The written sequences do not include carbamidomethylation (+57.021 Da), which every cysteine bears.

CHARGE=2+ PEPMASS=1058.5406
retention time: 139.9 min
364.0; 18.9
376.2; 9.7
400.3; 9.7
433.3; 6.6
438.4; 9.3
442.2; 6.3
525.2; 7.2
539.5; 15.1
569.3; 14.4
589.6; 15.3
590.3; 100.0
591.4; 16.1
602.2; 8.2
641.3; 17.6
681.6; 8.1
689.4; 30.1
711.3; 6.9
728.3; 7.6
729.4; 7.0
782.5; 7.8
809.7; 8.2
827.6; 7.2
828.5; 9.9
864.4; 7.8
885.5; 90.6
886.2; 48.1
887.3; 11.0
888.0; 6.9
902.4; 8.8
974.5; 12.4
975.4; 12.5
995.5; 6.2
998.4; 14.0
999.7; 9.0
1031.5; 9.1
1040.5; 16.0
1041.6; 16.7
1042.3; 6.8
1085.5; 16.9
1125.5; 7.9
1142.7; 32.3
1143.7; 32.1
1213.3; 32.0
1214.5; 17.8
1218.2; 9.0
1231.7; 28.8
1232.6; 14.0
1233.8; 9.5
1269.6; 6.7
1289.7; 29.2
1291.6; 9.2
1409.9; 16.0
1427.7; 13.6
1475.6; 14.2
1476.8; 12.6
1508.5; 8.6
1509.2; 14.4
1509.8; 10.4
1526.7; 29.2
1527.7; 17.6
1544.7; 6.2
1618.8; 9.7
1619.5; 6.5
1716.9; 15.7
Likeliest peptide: VQGDVAAWFGSLPVVPEGCK, 99%
Modified residues: only the fixed ones
Formula: C96H146N24O28S
Precursor mass error: +9.8 ppm
Bond coverage: 11 of 19
Observed mass: 2115.067 Da
Order not shown by the fragments: V1-D4, P13-V14, P16-E17, G18-K20
Matched peaks: y3 at 364.0, b4 at 400.3, y5 at 590.3, y5 13C at 591.4, b7 at 641.3, y6 at 689.4, y15(2+) at 809.7, b8 at 827.6, y8 at 885.5, b9 at 974.5, y9 at 998.4, b10 at 1031.5, y10 at 1085.5, y11-NH3 at 1125.5, y11 at 1142.7, b12 at 1231.7, b12 13C at 1232.6, y12 at 1289.7, b14 at 1427.7, y13 at 1475.6, y13 13C at 1476.8, b15-NH3 at 1509.8, b15 at 1526.7, b15 13C at 1527.7, y16 at 1716.9

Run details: Species: Escherichia coli. The sample: material: cells. Digested with trypsin. Fragment spectra were generated by CID and measured on LTQ Orbitrap Elite. Fragment tolerance: 0.5 m/z.